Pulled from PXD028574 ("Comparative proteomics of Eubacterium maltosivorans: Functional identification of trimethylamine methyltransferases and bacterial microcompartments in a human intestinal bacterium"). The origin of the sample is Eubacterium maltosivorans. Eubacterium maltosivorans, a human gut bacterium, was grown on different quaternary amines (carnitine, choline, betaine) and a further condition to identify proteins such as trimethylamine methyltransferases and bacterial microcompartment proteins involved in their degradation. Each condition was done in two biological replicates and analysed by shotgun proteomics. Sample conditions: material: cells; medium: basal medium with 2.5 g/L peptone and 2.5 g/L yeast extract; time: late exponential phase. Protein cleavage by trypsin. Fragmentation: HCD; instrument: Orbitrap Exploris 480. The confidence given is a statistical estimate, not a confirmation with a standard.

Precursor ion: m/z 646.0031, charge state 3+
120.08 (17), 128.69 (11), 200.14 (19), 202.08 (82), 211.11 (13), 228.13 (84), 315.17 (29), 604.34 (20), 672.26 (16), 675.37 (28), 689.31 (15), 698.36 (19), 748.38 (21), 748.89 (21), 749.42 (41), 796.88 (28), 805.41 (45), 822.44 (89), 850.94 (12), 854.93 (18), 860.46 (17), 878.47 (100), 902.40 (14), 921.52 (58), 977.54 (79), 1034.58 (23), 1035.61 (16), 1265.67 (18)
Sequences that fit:
1. INVNTECQLVFAEATRK - 99%
PTMs: none
Precursor error: -0.5 ppm
Backbone bonds with an ion: 9 of 16
Measured neutral mass: 1934.987 Da
Assigned peaks:
120.08 17 Imm-F
128.69 11 n/a
200.14 19 a2
202.08 82 n/a
211.11 13 b2-NH3
228.13 84 b2
315.17 29 int VNT
604.34 20 y5
672.26 16 n/a
675.37 28 y6
689.31 15 n/a
698.36 19 n/a
748.38 21 y13++
748.89 21 n/a
749.42 41 n/a
796.88 28 y14-NH3++
805.41 45 y14++
822.44 89 y7
850.94 12 n/a
854.93 18 y15++
860.46 17 n/a
878.47 100 n/a
902.40 14 b8
921.52 58 y8
977.54 79 n/a
1034.58 23 y9
1035.61 16 n/a
1265.67 18 y11